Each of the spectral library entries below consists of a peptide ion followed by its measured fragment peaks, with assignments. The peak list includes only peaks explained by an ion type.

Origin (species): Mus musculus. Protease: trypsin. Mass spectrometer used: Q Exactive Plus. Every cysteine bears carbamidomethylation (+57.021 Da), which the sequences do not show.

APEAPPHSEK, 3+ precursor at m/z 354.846
74.061 9 y1++
84.045 19 imm(E-H2O)
84.081 72 imm(K-NH3)
101.108 5 imm(K)
102.055 17 imm(E)
110.072 70 imm(H)
129.102 44 y1-H2O+
130.086 25 y1-NH3+
141.102 55 a2+
147.113 33 y1+
169.097 26 b2+
173.092 30 y3-H2O++
258.146 4 y2-H2O+
298.140 28 b3+
299.151 4 y5++
322.151 3 int PHS
331.166 81 y9+++
338.674 10 y6-H2O++
347.680 100 y6++
363.187 46 y3+
383.197 11 y7++
395.195 10 int PEAP
438.716 22 y8-H2O++
482.235 9 y4-H2O+
492.248 14 int PEAPP
500.245 23 y4+
548.247 13 int PPHSE
579.291 9 y5-H2O+
597.299 53 y5+
676.344 4 y6-H2O+
694.353 57 y6+
765.388 9 y7+
Assignment confidence: almost certain, 99%

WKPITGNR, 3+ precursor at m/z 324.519
70.066 24 imm(P)
74.061 16 imm(T)
84.081 30 imm(K-NH3)
86.097 100 imm(L/I)
87.056 2 imm(N)
101.108 3 imm(K)
112.087 4 imm(R-NH3)
159.091 13 imm(W)
175.119 23 y1+
224.118 1 y4++
289.161 4 y2+
298.155 4 b2-NH3+
329.155 1 y3-NH3+
329.188 2 y6++
346.182 21 y3+
393.234 1 y7++
447.230 23 y4+
560.318 2 y5+
657.367 7 y6+
Assignment confidence: almost certain, 99%

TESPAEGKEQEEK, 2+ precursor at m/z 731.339
129.103 14 y1-H2O+
130.087 3 y1-NH3+
141.102 4 int PA-CO
147.113 14 y1+
157.098 3 int SP-CO
169.097 4 int PA
185.092 14 int SP
203.103 36 a2+
231.098 57 b2+
238.118 5 int SPA-H2O
256.130 3 int SPA
258.145 12 y2-H2O+
276.156 14 y2+
298.140 6 int PAE
300.119 7 b3-H2O+
318.130 15 b3+
385.172 7 int ESPA
486.222 5 b5+
524.246 4 y9++
563.771 5 y10-H2O++
572.778 100 y10++
607.288 16 y11-H2O++
607.789 17 y11-H2O++ isotope
616.295 66 y11++
662.293 13 y5+
671.811 5 y12-H2O++
722.330 5 prec-H2O++
847.416 30 y7+
976.450 27 y8+
1047.486 23 y9+
1144.547 51 y10+
1231.576 25 y11+
Assignment confidence: almost certain, 99%

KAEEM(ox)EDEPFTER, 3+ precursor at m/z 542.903
120.081 10 imm(F)
175.119 21 y1+
200.139 10 b2+
304.161 6 y2+
311.170 4 b3-H2O+
316.164 7 y5-H2O++
325.168 38 y5++
329.182 9 b3+
330.129 7 int AEE
388.182 4 y3-NH3+
392.113 4 int M(ox)ED
405.209 38 y3+
440.216 4 b4-H2O+
458.225 9 b4+
534.269 5 y4-H2O+
535.251 3 y4-NH3+
541.262 12 b5-CH4SO+
552.277 45 y4+
587.252 3 b5-H2O+
605.255 9 b5+
631.319 4 y5-H2O+
632.301 6 y5-NH3+
649.329 100 y5+
670.304 3 b6-CH4SO+
734.302 9 b6+
760.359 9 y6-H2O+
778.369 9 y6+
785.330 8 b7-CH4SO+
831.318 3 b7-H2O+
849.329 20 b7+
893.402 3 y7+
914.374 5 b8-CH4SO+
960.368 4 b8-H2O+
978.370 11 b8+
Assignment confidence: almost certain, 99%

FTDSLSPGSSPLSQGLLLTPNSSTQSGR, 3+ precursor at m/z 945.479
221.126 2 a2+
329.180 4 int LSQ
426.232 3 int PLSQ
451.179 2 b4+
467.222 15 y9++
539.284 3 int PGSSPL
546.252 3 b5-H2O+
564.263 3 b5+
615.272 4 int PNSSTQ
633.289 4 b6-H2O+
635.310 4 y6+
651.300 10 b6+
722.347 8 y7+
836.387 9 y8+
892.400 3 b9+
916.421 2 y9-NH3+
933.437 100 y9+
961.432 3 b10-H2O+
979.437 3 b10+
1034.487 44 y10+
1130.549 4 y11-NH3+
1147.570 33 y11+
1260.656 10 y12+
1430.763 5 y14+
1461.670 4 b15+
Assignment confidence: almost certain, 99%